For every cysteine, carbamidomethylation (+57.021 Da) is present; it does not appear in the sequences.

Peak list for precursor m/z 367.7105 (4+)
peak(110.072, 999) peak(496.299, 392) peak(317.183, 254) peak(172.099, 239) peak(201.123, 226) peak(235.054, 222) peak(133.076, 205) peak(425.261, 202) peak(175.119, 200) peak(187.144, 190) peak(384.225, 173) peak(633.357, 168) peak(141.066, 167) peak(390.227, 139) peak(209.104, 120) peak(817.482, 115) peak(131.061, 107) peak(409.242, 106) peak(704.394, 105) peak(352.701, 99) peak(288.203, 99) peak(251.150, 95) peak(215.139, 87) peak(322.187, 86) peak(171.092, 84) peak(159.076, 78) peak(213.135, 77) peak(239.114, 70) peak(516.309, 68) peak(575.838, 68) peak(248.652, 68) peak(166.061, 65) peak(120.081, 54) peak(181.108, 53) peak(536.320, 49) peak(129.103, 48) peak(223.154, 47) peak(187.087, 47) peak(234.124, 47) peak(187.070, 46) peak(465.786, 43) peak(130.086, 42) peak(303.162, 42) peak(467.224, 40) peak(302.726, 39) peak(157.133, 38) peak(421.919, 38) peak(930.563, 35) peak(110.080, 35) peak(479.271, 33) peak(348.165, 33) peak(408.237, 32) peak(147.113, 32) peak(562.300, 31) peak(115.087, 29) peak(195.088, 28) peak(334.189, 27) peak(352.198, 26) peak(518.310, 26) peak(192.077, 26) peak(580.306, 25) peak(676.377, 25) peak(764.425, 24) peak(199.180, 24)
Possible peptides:
  ADLHTILAHAHLR	near certain
Modifications: none; Calculated monoisotopic mass: 1466.8106 Da; Error: +1.5 ppm; From protein: MICOS complex subunit MIC60-2 (immt-2, Q9XXN2); Organism: Caenorhabditis elegans; Residues whose order the peaks leave open: A1-D2
Fragment ions: {"110.072": "immonium H", "159.076": "a2", "175.119": "y1", "181.108": "AH-CO internal", "187.070": "b2", "187.144": "TI-CO internal", "209.104": "AH internal", "213.135": "y3++", "215.139": "TI internal", "223.154": "LH-CO internal", "239.114": "HT internal", "248.652": "y4++", "251.150": "LH internal", "288.203": "y2", "317.183": "y5++", "322.187": "LAH internal", "334.189": "LHT-H2O internal", "352.198": "LHT internal", "352.701": "y6++", "390.227": "y10+++", "408.237": "y3-NH3", "409.242": "y7++", "425.261": "y3", "465.786": "y8++", "467.224": "DLHT internal", "479.271": "y4-NH3", "496.299": "y4", "516.309": "y9++", "575.838": "y10-H2O++", "633.357": "y5", "704.394": "y6", "764.425": "b7", "817.482": "y7", "930.563": "y8"}

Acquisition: Organisms in this study: Caenorhabditis elegans and Homo sapiens. Digest: trypsin. Note that the data were acquired on Q Exactive HF with HCD fragmentation.